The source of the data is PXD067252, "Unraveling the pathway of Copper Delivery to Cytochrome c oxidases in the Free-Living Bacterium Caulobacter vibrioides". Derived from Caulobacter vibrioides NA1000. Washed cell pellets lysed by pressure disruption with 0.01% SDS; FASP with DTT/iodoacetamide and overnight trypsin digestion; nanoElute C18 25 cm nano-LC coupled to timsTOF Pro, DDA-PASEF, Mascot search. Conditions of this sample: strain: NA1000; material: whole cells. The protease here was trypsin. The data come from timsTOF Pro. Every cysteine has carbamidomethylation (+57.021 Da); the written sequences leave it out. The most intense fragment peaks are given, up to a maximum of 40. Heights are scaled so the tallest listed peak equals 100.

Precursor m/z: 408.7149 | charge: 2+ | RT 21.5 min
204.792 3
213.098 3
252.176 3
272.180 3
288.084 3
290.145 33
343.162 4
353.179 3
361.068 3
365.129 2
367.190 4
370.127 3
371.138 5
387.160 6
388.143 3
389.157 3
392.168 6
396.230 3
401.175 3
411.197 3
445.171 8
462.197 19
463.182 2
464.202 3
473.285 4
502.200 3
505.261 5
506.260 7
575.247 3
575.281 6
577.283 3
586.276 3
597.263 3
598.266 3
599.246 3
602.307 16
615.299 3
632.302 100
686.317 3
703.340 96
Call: IAGLGDDR
Confidence in the match: confident, 99%
Alternatives: none
PTMs: none
Formula: C33H57N11O13
Monoisotopic mass: 815.4137 Da
Precursor error: +1.9 ppm
Explained intensity: 71%
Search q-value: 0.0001
Peak annotations: 288.084 internal GDD, 290.145 y2, 343.162 internal GLGD, 387.160 y3-H2O, 445.171 y4-NH3, 462.197 y4, 575.281 y5, 632.302 y6, 686.317 y7-NH3, 703.340 y7